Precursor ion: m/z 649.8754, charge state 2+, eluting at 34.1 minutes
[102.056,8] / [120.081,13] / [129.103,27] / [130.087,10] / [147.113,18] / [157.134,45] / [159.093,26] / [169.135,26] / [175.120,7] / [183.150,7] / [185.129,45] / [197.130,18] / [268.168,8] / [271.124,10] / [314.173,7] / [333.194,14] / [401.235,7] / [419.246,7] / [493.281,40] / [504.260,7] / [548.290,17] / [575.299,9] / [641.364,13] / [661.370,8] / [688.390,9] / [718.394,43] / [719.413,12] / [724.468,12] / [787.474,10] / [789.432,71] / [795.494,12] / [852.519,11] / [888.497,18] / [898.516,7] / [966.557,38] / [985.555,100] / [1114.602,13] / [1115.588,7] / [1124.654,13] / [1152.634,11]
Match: MRIPLLAGNWK
Estimated probability: 99%
Competing matches: n/a
PTMs: none | Elemental formula: C60H99N17O13S | Mass error: +2.6 ppm | Matched intensity: 31% | Bond coverage: 7 of 10 | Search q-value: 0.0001 | Protein: Triosephosphate isomerase (tpiA, A0A1M6C4Q7) | Residues: 1-11 | Neutral mass: 1297.736 Da | Order taken from the database: M1-I3, P4-L5
Identified fragments:
y1-H2O	129.10
y1-NH3	130.09
y1	147.11
immonium W	159.09
b2-NH3	271.12
y2	333.19
b3	401.24
y4	504.26
y5	575.30
p-NH3^2	641.36
y6	688.39
b6	724.47
b7	795.49
b8	852.52
y8	898.52
b9	966.56
b10	1152.63
Likely also present: ALEPVAGIELMR [z=2] - y1 175.12, b2 185.13, b3 314.17, y3 419.25, y4 548.29, y5 661.37, y6 718.39, y7 789.43, y8 888.50, y9 985.56, y10 1114.60

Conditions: The sample under study is from Desulfofundulus sp. TPOSR. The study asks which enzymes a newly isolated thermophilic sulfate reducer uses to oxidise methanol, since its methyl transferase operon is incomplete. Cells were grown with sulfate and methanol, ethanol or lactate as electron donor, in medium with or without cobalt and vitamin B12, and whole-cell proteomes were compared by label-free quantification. Cell pellets sonicated in Tris-HCl, reduced (DTT), denatured (urea), alkylated (acrylamide), protein aggregation capture on magnetic beads, trypsin digestion, C8 cleanup; nanoLC C18 50 min gradient, Orbitrap Exploris 480 MS/MS, label-free quantification. Sample conditions: strain: TPOSR (DSM 110707); genome: GCF_011393055.1; material: cells; treatment: lactate (20 mM) as electron donor; time: mid-exponential phase. Enzymatic digestion was performed using trypsin. Acquisition details: instrument Orbitrap Exploris 480, fragmentation HCD.